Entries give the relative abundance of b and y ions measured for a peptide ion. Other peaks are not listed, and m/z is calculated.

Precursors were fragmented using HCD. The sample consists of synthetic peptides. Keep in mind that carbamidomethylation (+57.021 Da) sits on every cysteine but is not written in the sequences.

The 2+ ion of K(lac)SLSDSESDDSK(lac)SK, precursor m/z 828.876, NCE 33
m/z: 147.11, relInt: 87.6, label: y1
m/z: 234.14, relInt: 42.5, label: y2
m/z: 288.16, relInt: 100.0, label: b2
m/z: 401.24, relInt: 46.7, label: b3
m/z: 488.27, relInt: 50.6, label: b4
m/z: 521.29, relInt: 30.7, label: y4
m/z: 712.31, relInt: 60.4, label: b12^2
m/z: 838.38, relInt: 67.5, label: y7
m/z: 1054.45, relInt: 55.2, label: y9
m/z: 1256.51, relInt: 69.2, label: y11
m/z: 1456.63, relInt: 47.3, label: y13

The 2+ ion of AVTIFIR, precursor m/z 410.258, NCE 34
m/z: 171.11, relInt: 27.2, label: b2
m/z: 175.12, relInt: 41.5, label: y1
m/z: 272.16, relInt: 5.1, label: b3
m/z: 288.20, relInt: 8.6, label: y2
m/z: 435.27, relInt: 62.9, label: y3
m/z: 548.36, relInt: 27.4, label: y4
m/z: 649.40, relInt: 100.0, label: y5
m/z: 748.47, relInt: 1.6, label: y6

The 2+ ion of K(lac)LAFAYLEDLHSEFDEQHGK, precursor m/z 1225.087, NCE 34
m/z: 147.11, relInt: 8.9, label: y1
m/z: 204.13, relInt: 11.9, label: y2
m/z: 314.21, relInt: 51.2, label: b2
m/z: 341.19, relInt: 27.1, label: y3
m/z: 385.24, relInt: 100.0, label: b3
m/z: 469.25, relInt: 9.8, label: y4
m/z: 532.31, relInt: 8.6, label: b4
m/z: 598.29, relInt: 18.8, label: y5
m/z: 603.35, relInt: 13.9, label: b5
m/z: 860.39, relInt: 15.1, label: y7
m/z: 989.43, relInt: 9.8, label: y8
m/z: 1076.46, relInt: 29.3, label: y9
m/z: 1213.52, relInt: 25.9, label: y10
m/z: 1326.61, relInt: 26.2, label: y11
m/z: 1683.76, relInt: 18.3, label: y14
m/z: 1846.82, relInt: 11.8, label: y15
m/z: 1917.86, relInt: 6.5, label: y16

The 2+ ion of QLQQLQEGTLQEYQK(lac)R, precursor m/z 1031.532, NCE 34
m/z: 175.12, relInt: 48.3, label: y1
m/z: 242.15, relInt: 41.3, label: b2
m/z: 370.21, relInt: 65.5, label: b3
m/z: 375.24, relInt: 18.1, label: y2
m/z: 498.27, relInt: 17.6, label: b4
m/z: 503.29, relInt: 20.1, label: y3
m/z: 611.35, relInt: 7.2, label: b5
m/z: 666.36, relInt: 45.2, label: y4
m/z: 795.40, relInt: 38.1, label: y5
m/z: 923.46, relInt: 41.6, label: y6
m/z: 1036.54, relInt: 33.4, label: y7
m/z: 1137.59, relInt: 20.2, label: y8
m/z: 1194.61, relInt: 100.0, label: y9
m/z: 1323.65, relInt: 80.2, label: y10
m/z: 1451.71, relInt: 80.4, label: y11
m/z: 1564.80, relInt: 54.7, label: y12
m/z: 1692.86, relInt: 26.5, label: y13

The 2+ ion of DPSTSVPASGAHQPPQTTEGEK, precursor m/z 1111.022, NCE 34
m/z: 147.11, relInt: 3.9, label: y1
m/z: 213.09, relInt: 6.1, label: b2
m/z: 300.12, relInt: 7.5, label: b3
m/z: 333.18, relInt: 7.9, label: y3
m/z: 401.17, relInt: 2.9, label: b4
m/z: 462.22, relInt: 3.4, label: y4
m/z: 488.20, relInt: 7.5, label: b5
m/z: 563.27, relInt: 3.5, label: y5
m/z: 587.27, relInt: 6.8, label: b6
m/z: 664.31, relInt: 4.7, label: y6
m/z: 733.85, relInt: 1.8, label: y14^2
m/z: 817.89, relInt: 11.7, label: y16^2
m/z: 889.43, relInt: 11.6, label: y8
m/z: 986.48, relInt: 100.0, label: y9
m/z: 1053.51, relInt: 2.7, label: y21^2
m/z: 1107.51, relInt: 2.1, label: b12
m/z: 1114.54, relInt: 2.2, label: y10
m/z: 1235.57, relInt: 5.6, label: b13
m/z: 1251.60, relInt: 2.6, label: y11
m/z: 1379.66, relInt: 3.2, label: y13
m/z: 1466.69, relInt: 2.4, label: y14
m/z: 1537.72, relInt: 2.1, label: y15
m/z: 1634.78, relInt: 22.6, label: y16
m/z: 1733.85, relInt: 1.9, label: y17

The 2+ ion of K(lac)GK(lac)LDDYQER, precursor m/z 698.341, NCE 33
m/z: 175.12, relInt: 20.8, label: y1
m/z: 258.14, relInt: 21.1, label: b2
m/z: 304.16, relInt: 8.2, label: y2
m/z: 432.22, relInt: 9.7, label: y3
m/z: 458.26, relInt: 100.0, label: b3
m/z: 569.77, relInt: 4.5, label: y8^2
m/z: 571.34, relInt: 4.5, label: b4
m/z: 595.28, relInt: 43.1, label: y4
m/z: 686.37, relInt: 3.3, label: b5
m/z: 710.31, relInt: 38.2, label: y5
m/z: 801.40, relInt: 1.9, label: b6
m/z: 825.34, relInt: 80.6, label: y6
m/z: 938.42, relInt: 90.5, label: y7
m/z: 1092.52, relInt: 1.4, label: b8
m/z: 1138.54, relInt: 38.1, label: y8
m/z: 1195.56, relInt: 76.3, label: y9

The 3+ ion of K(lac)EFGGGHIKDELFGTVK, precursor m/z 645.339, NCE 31
m/z: 147.11, relInt: 41.3, label: y1
m/z: 246.18, relInt: 12.1, label: y2
m/z: 330.17, relInt: 50.0, label: b2
m/z: 347.23, relInt: 17.5, label: y3
m/z: 393.18, relInt: 10.7, label: b7^2
m/z: 404.25, relInt: 11.2, label: y4
m/z: 449.72, relInt: 1.0, label: b8^2
m/z: 477.23, relInt: 10.2, label: b3
m/z: 513.77, relInt: 3.5, label: b9^2
m/z: 534.26, relInt: 1.8, label: b4
m/z: 551.32, relInt: 7.7, label: y5
m/z: 571.29, relInt: 3.8, label: b10^2
m/z: 575.33, relInt: 2.8, label: y10^2
m/z: 591.28, relInt: 0.9, label: b5
m/z: 643.86, relInt: 3.0, label: y11^2
m/z: 648.30, relInt: 1.8, label: b6
m/z: 664.40, relInt: 7.0, label: y6
m/z: 672.37, relInt: 5.0, label: y12^2
m/z: 692.35, relInt: 1.7, label: b12^2
m/z: 700.88, relInt: 1.8, label: y13^2
m/z: 729.39, relInt: 27.7, label: y14^2
m/z: 785.36, relInt: 8.4, label: b7
m/z: 793.45, relInt: 3.1, label: y7
m/z: 802.93, relInt: 100.0, label: y15^2
m/z: 867.45, relInt: 26.0, label: y16^2
m/z: 898.44, relInt: 3.3, label: b8
m/z: 908.47, relInt: 14.3, label: y8
m/z: 1026.54, relInt: 1.8, label: b9
m/z: 1036.57, relInt: 16.0, label: y9
m/z: 1149.65, relInt: 5.2, label: y10
m/z: 1270.61, relInt: 0.4, label: b11
m/z: 1286.71, relInt: 1.7, label: y11
m/z: 1457.77, relInt: 0.2, label: y14